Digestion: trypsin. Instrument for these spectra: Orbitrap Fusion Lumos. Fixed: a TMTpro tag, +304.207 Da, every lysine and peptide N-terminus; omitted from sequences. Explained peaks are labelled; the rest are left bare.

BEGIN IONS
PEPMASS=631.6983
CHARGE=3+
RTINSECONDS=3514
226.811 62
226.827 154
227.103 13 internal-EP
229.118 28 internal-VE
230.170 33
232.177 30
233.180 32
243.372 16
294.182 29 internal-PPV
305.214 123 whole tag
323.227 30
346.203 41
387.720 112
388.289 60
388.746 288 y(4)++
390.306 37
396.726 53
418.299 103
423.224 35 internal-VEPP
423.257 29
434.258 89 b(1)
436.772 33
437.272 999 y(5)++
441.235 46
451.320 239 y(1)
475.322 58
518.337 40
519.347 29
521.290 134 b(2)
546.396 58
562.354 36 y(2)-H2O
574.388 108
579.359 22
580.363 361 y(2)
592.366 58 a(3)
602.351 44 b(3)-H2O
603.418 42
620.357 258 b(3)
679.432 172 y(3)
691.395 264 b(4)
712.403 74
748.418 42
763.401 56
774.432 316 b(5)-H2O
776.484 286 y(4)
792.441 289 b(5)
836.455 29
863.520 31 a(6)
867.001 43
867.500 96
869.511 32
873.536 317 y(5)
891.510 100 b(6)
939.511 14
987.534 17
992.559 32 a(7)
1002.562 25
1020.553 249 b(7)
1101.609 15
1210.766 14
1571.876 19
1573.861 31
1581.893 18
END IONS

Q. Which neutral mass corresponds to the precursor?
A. (m/z − 1.00728) × 3 = 1892.073 Da.

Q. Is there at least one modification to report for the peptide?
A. No modification to report.

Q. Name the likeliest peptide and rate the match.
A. ESVATVEPPVEK (0.99)